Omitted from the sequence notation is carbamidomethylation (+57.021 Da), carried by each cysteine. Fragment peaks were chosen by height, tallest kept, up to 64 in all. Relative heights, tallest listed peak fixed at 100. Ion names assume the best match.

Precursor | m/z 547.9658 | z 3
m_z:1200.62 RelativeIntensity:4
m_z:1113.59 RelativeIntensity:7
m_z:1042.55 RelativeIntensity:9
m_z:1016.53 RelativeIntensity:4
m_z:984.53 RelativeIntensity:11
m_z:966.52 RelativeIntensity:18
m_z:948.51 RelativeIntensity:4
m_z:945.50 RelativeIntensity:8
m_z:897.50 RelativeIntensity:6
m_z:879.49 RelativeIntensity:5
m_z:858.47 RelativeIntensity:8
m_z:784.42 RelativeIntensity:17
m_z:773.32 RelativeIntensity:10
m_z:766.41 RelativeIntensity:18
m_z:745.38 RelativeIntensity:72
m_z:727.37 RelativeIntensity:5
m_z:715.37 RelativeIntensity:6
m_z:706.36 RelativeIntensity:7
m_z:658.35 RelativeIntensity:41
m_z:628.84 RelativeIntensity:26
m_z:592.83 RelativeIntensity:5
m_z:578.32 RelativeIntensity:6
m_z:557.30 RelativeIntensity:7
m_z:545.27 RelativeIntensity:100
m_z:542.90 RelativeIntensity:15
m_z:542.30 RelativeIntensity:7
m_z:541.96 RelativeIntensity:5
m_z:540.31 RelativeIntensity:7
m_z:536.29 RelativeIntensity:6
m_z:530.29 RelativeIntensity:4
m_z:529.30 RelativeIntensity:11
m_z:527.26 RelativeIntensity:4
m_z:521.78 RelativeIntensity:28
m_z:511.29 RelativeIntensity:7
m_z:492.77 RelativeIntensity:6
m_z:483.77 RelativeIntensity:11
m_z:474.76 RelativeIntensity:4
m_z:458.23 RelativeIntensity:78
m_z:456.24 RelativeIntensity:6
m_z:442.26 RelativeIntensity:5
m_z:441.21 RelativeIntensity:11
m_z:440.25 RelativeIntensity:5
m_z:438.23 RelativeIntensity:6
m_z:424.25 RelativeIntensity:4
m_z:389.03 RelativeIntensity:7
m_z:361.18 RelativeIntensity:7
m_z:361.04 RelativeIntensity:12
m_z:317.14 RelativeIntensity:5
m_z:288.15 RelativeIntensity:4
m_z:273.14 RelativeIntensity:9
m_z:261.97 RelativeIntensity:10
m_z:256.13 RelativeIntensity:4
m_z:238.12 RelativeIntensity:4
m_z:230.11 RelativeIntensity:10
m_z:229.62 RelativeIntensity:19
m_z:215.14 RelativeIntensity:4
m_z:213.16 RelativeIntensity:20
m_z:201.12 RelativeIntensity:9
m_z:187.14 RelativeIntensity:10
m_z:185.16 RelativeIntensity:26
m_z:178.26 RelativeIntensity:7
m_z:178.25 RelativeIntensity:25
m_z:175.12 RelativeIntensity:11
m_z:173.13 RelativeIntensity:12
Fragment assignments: 175.12: y1 +R | 361.18: y3 +GE | 458.23: y4 +P | 229.62: y4++ | 545.27: y5 +S | 273.14: y5++ | 658.35: y6 +L | 745.38: y7 +S | 858.47: y8 +L | 1016.53: y10 +GT | 1113.59: y11 +P | 557.30: y11++ | 1200.62: y12 +S | 715.37: y14++ +TQ | 213.16: b2 +VL | 442.26: b4 +TQ | 529.30: b5 +S | 784.42: b8 +PGT | 897.50: b9 +L | 984.53: b10 +S | 441.21: y4-NH3 | 527.26: y5-H2O | 727.37: y7-H2O | 706.36: y14-H2O++ | 424.25: b4-H2O | 511.29: b5-H2O | 766.41: b8-H2O | 879.49: b9-H2O | 966.52: b10-H2O | 185.16: a2 | 541.96: precursor-H2O+++ | 173.13: internal LS-CO | 187.14: internal LT-CO | 201.12: internal LS | 215.14: internal LT | 230.11: internal TQ | 238.12: internal PGT-H2O | 256.13: internal PGT | 288.15: internal SLS | 317.14: internal TQS | 456.24: internal PGTLS | 542.30: precursor-H2O+++ iso1
Peptide call: VLTQSPGTLSLSPGER - 99%
Formula: C70H120N20O25; Share of listed intensity explained: 74%; Cleavages seen: 11 of 15; From protein: Immunoglobulin kappa variable 3-20 (IGKV3-20, P01619); Protein positions: 23-38; Taxon: Homo sapiens; Measured neutral mass: 1640.876 Da; Residues the ladder does not order: V1-L2, T3-Q4, G7-T8, G14-E15

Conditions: Organism of origin: Homo sapiens. The digest was prepared with trypsin. Peptides were fragmented with HCD and the spectra were recorded on Orbitrap Fusion Lumos.